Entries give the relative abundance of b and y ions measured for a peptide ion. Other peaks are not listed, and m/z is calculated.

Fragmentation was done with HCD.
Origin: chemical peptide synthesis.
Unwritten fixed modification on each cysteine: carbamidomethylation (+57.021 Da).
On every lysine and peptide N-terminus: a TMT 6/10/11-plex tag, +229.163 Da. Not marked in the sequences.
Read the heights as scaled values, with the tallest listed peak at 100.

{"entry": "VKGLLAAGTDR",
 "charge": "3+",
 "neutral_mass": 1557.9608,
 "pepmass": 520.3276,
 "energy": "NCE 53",
 "mz": [175.119, 290.146, 329.239, 343.752, 372.263, 391.194, 428.805, 448.215, 485.347, 519.252, 520.865, 590.289, 686.497, 703.373, 743.518, 816.457, 856.602, 873.479],
 "int": [100, 7, 21, 9, 31, 3, 44, 6, 24, 7, 8, 8, 2, 4, 2, 1, 2, 4],
 "assignment": ["y1", "y2", "b1", "b2^2+", "b3^2+", "y3", "b4^2+", "y4", "b5^2+", "y5", "b6^2+", "y6", "b2", "y7", "b3", "y8", "b4", "y9"]}

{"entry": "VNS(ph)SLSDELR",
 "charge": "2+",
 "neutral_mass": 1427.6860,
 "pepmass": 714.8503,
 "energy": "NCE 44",
 "mz": [175.119, 288.203, 329.239, 417.246, 443.282, 532.273, 619.305, 732.389, 810.396, 819.421],
 "int": [100, 67, 30, 44, 18, 3, 6, 3, 2, 4],
 "assignment": ["y1", "y2", "b1", "y3", "b2", "y4", "y5", "y6", "b5", "y7"]}

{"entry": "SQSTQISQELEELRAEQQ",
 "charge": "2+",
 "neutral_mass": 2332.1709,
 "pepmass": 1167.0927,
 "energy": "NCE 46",
 "mz": [147.076, 275.135, 317.202, 445.261, 532.293, 631.316, 633.341, 744.400, 761.399, 873.442, 874.483, 961.515, 1002.485, 1089.574, 1115.569, 1218.616, 1244.612, 1459.702, 1572.786],
 "int": [17, 6, 100, 77, 56, 8, 47, 35, 84, 11, 28, 12, 2, 4, 7, 7, 4, 4, 2],
 "assignment": ["y1", "y2", "b1", "b2", "b3", "y5", "b4", "y6", "b5", "y7", "b6", "b7", "y8", "b8", "y9", "b9", "y10", "y12", "y13"]}